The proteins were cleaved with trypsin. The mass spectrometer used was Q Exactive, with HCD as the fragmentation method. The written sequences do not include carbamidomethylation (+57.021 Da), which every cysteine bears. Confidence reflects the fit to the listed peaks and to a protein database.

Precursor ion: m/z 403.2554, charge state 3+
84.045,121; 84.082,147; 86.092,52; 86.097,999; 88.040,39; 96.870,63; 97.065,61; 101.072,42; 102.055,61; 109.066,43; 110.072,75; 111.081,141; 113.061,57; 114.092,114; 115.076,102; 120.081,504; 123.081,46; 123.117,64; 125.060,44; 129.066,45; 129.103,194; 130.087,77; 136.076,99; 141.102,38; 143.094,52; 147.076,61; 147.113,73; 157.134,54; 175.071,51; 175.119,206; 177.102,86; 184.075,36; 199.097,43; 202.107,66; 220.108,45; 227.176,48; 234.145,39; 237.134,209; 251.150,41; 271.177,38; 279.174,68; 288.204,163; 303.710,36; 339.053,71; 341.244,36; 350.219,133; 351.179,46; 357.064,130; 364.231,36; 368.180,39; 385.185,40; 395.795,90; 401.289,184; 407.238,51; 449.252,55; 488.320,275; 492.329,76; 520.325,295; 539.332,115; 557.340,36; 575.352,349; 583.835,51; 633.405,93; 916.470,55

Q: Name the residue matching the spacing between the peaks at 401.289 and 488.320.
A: Gap of 87.031 observed, consistent with residue mass 87.032 for serine (S).

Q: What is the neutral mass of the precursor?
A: Multiplying (m/z − 1.00728) by 3 gives a neutral mass of 1206.744 Da.

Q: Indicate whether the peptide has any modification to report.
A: No reportable modification.

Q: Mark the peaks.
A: y1 +R (175.119), y2 +L (288.204), y3 +L (401.289), y4 +S (488.320), y5 +S (575.352), b2 +VH (237.134), b3 +I (350.219), b5 +LG (520.325), b6 +I (633.405), y2-NH3 (271.177), y5-H2O (557.340), y5-H2O++ (279.174), y7-H2O++ (364.231), a5 (492.329), internal-SS-CO (147.076), internal-SS (175.071), internal-IL (227.176), internal-HI (251.150), imm(L/I) (86.097), imm(H) (110.072)

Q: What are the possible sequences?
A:
1. VHILGISSLLR 0.99

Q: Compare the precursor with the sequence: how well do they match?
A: The mass error is -0.4 ppm, as the calculated m/z is 403.2556.

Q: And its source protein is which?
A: Importin beta-like protein KAP120 (KAP120, Q02932), residues 901 to 911.

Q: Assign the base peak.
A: At m/z 86.097: imm(L/I), corresponding to the immonium ion of leucine or isoleucine.

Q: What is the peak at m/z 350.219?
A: At m/z 350.219 the ion is b3, which denotes the first 3 residues (VHI), charge 1+.